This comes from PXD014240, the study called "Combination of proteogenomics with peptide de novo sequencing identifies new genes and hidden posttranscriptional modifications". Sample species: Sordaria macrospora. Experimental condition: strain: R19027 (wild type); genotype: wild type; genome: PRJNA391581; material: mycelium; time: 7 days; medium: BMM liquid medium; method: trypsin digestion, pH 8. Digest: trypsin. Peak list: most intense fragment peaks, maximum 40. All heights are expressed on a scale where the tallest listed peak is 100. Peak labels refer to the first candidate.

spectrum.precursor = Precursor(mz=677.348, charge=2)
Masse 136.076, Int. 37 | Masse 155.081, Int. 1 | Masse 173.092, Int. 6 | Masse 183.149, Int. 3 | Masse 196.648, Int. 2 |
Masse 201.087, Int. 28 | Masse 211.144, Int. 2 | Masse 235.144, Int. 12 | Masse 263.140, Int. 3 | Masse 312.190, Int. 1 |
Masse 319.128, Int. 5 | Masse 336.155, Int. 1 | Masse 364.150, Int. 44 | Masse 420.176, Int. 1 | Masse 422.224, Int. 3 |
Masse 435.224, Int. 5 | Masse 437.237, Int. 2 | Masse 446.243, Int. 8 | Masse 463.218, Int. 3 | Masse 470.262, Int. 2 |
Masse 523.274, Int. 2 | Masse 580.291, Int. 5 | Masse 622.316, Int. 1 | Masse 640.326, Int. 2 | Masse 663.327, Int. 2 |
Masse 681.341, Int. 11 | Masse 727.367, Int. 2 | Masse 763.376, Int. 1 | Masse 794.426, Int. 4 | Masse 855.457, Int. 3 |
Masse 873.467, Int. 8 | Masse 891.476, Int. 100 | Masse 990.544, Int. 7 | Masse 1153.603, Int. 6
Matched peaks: 422.224 y4 | 523.274 y5 +T | 580.291 y6 +G | 681.341 y7 +T | 794.426 y8 +L | 891.476 y9 +P | 446.243 y9^2 | 990.544 y10 +V | 1153.603 y11 +Y | 201.087 b2 +AE | 364.150 b3 +Y | 463.218 b4 +V | 663.327 y7-H2O | 873.467 y9-H2O | 437.237 y9-H2O^2 | 173.092 a2 | 336.155 a3 | 435.224 a4 | 183.149 internal-PL-CO | 211.144 internal-PL | 235.144 internal-YV-CO | 263.140 internal-YV | 312.190 internal-PLT | 470.262 internal-PLTGT | 136.076 Imm-Y
Top candidate: AEYVPLTGTSTSK
Conf.: 99%
Modified residues: none; Intensity explained: 95%; Backbone bonds with an ion: 8 of 12; Species: Sordaria macrospora; Stretches of unproven order: A1-E2, S10-K13